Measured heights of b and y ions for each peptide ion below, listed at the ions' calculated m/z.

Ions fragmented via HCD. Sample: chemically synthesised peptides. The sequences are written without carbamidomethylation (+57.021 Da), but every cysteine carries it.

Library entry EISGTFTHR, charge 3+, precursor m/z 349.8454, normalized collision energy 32
156.593 ... 3 y2(2+)
175.119 ... 62 y1
207.116 ... 5 y3(2+)
243.134 ... 1 b2
280.651 ... 16 y4(2+)
312.178 ... 34 y2
331.174 ... 9 y5(2+)
359.685 ... 9 y6(2+)
403.201 ... 5 y7(2+)
413.226 ... 100 y3
560.294 ... 72 y4
661.342 ... 17 y5
718.363 ... 11 y6
805.395 ... 3 y7

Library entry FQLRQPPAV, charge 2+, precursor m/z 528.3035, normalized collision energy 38
118.086 ... 12 y1
189.123 ... 2 y2
273.163 ... 3 b4(2+)
276.134 ... 34 b2
286.176 ... 26 y3
337.193 ... 35 b5(2+)
383.229 ... 46 y4
385.719 ... 17 b6(2+)
389.218 ... 3 b3
434.245 ... 4 b7(2+)
545.319 ... 51 b4
667.389 ... 17 y6
673.378 ... 100 b5
770.431 ... 5 b6
780.473 ... 57 y7
908.531 ... 9 y8
938.521 ... 15 b8

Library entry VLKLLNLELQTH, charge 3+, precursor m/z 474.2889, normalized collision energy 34
129.066 ... 1 y2(2+)
156.077 ... 100 y1
213.160 ... 15 b2
249.637 ... 4 y4(2+)
257.124 ... 86 y2
341.255 ... 4 b3
385.183 ... 21 y3
454.339 ... 16 b4
498.267 ... 58 y4
567.423 ... 11 b5
604.854 ... 13 y10(2+)
627.310 ... 34 y5
661.396 ... 5 y11(2+)
681.466 ... 21 b6
740.394 ... 12 y6
794.550 ... 6 b7
854.437 ... 8 y7
923.592 ... 2 b8
967.521 ... 9 y8
1080.605 ... 5 y9

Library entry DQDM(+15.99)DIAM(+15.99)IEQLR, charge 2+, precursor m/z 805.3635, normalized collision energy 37
175.119 ... 75 y1
244.093 ... 71 b2
288.203 ... 35 y2
359.120 ... 74 b3
416.262 ... 75 y3
506.155 ... 18 b4
545.304 ... 92 y4
621.182 ... 24 b5
658.388 ... 80 y5
734.266 ... 3 b6
805.424 ... 47 y6
876.461 ... 100 y7
989.545 ... 22 y8
1104.572 ... 20 y9
1251.607 ... 2 y10
1366.634 ... 2 y11

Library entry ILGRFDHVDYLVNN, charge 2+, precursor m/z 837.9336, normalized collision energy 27
133.061 ... 5 y1
227.175 ... 1 b2
247.104 ... 26 y2
346.172 ... 11 y3
420.230 ... 4 b7(2+)
440.298 ... 2 b4
459.256 ... 4 y4
469.764 ... 3 b8(2+)
527.277 ... 39 b9(2+)
587.366 ... 1 b5
608.809 ... 100 b10(2+)
622.320 ... 4 y5
665.351 ... 100 b11(2+)
702.393 ... 10 b6
714.885 ... 46 b12(2+)
724.849 ... 2 y12(2+)
737.346 ... 1 y6
771.907 ... 28 b13(2+)
781.392 ... 5 y13(2+)
839.452 ... 9 b7
938.521 ... 13 b8
973.474 ... 2 y8
1053.548 ... 15 b9
1216.611 ... 10 b10
1329.695 ... 15 b11
1428.763 ... 15 b12

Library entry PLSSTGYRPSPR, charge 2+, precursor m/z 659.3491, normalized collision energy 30
175.119 ... 89 y1
211.144 ... 66 b2
298.176 ... 27 b3
456.257 ... 100 y4
554.281 ... 55 y10(2+)
610.823 ... 53 y11(2+)
862.442 ... 69 b8
1107.554 ... 69 y10
1143.579 ... 18 b11

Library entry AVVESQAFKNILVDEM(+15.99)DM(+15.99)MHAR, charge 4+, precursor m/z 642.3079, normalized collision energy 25
171.113 ... 35 b2
175.119 ... 4 y1
270.181 ... 7 b3
383.215 ... 2 y3
462.180 ... 3 y7(2+)
526.702 ... 3 y8(2+)
537.783 ... 6 b10(2+)
584.215 ... 12 y9(2+)
594.325 ... 4 b11(2+)
633.749 ... 18 y10(2+)
690.291 ... 14 y11(2+)
723.336 ... 21 y18(3+)
766.350 ... 32 y19(3+)
799.373 ... 100 y20(3+)
803.855 ... 3 y13(2+)
832.396 ... 6 y21(3+)
832.420 ... 6 b8
1074.558 ... 7 b10
1167.423 ... 3 y9

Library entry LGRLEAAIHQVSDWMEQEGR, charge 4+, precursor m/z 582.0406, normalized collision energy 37
171.113 ... 9 b2
175.119 ... 23 y1
232.140 ... 34 y2
361.183 ... 25 y3
375.166 ... 4 y6(2+)
481.283 ... 37 b9(2+)
489.242 ... 57 y4
545.312 ... 70 b10(2+)
569.341 ... 6 b5
594.846 ... 32 b11(2+)
618.284 ... 87 y5
638.362 ... 9 b12(2+)
640.378 ... 5 b6
695.875 ... 100 b13(2+)
711.415 ... 17 b7
749.325 ... 24 y6
788.915 ... 11 b14(2+)
824.499 ... 48 b8
854.435 ... 6 b15(2+)
961.558 ... 22 b9

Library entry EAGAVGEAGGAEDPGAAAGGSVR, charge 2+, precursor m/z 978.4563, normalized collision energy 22
175.119 ... 12 y1
201.087 ... 2 b2
258.108 ... 6 b3
274.187 ... 5 y2
329.146 ... 29 b4
361.219 ... 5 y3
418.241 ... 8 y4
428.214 ... 40 b5
475.262 ... 33 y5
485.235 ... 13 b6
546.299 ... 30 y6
614.278 ... 26 b7
617.337 ... 25 y7
636.302 ... 1 y15(2+)
671.821 ... 2 y16(2+)
685.315 ... 31 b8
688.374 ... 4 y8
736.342 ... 1 y17(2+)
742.337 ... 12 b9
745.395 ... 4 y9
764.853 ... 14 y18(2+)
799.358 ... 10 b10
814.387 ... 22 y19(2+)
842.448 ... 100 y10
849.906 ... 4 y20(2+)
870.395 ... 15 b11
878.416 ... 12 y21(2+)
913.935 ... 1 y22(2+)
957.475 ... 30 y11
999.438 ... 11 b12
1086.517 ... 21 y12
1114.465 ... 24 b13
1157.555 ... 10 y13
1211.517 ... 1 b14
1214.576 ... 16 y14
1268.539 ... 1 b15
1271.597 ... 39 y15
1339.576 ... 4 b16
1342.635 ... 27 y16
1410.613 ... 4 b17
1471.677 ... 5 y17
1481.650 ... 3 b18
1528.699 ... 27 y18
1538.672 ... 1 b19
1595.693 ... 1 b20
1627.767 ... 3 y19

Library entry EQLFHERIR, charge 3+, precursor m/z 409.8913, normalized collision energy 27
175.119 ... 6 y1
222.656 ... 2 y3(2+)
258.108 ... 3 b2
287.177 ... 12 y4(2+)
288.203 ... 2 y2
355.706 ... 60 y5(2+)
429.241 ... 100 y6(2+)
444.304 ... 3 y3
485.783 ... 99 y7(2+)
549.812 ... 8 y8(2+)
573.347 ... 2 y4

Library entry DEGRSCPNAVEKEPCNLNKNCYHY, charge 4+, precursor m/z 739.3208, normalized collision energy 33
182.081 ... 17 y1
245.077 ... 35 b2
319.140 ... 86 y2
321.621 ... 4 y4(2+)
353.135 ... 11 b6(2+)
401.661 ... 8 b7(2+)
442.690 ... 5 y6(2+)
458.199 ... 13 b4
458.683 ... 62 b8(2+)
482.203 ... 15 y3
494.201 ... 98 b9(2+)
499.711 ... 5 y7(2+)
543.735 ... 7 b10(2+)
545.231 ... 12 b5
556.253 ... 3 y8(2+)
613.275 ... 6 y9(2+)
642.234 ... 17 y4
656.629 ... 4 y15(3+)
693.290 ... 8 y10(2+)
705.262 ... 100 b6
736.825 ... 29 b13(2+)
741.816 ... 80 y11(2+)
750.674 ... 3 y18(3+)
756.277 ... 34 y5
785.352 ... 4 b14(2+)
806.338 ... 14 y12(2+)
865.367 ... 10 b15(2+)
870.385 ... 24 y13(2+)
884.372 ... 21 y6
904.069 ... 4 y22(3+)
916.358 ... 32 b8
922.389 ... 9 b16(2+)
934.906 ... 26 y14(2+)
984.441 ... 14 y15(2+)
987.395 ... 51 b9
998.415 ... 23 y7
1019.959 ... 4 y16(2+)
1035.952 ... 4 b18(2+)
1086.463 ... 17 b10
1111.499 ... 7 y8
1215.506 ... 12 b11
1225.542 ... 5 y9
1482.625 ... 4 y11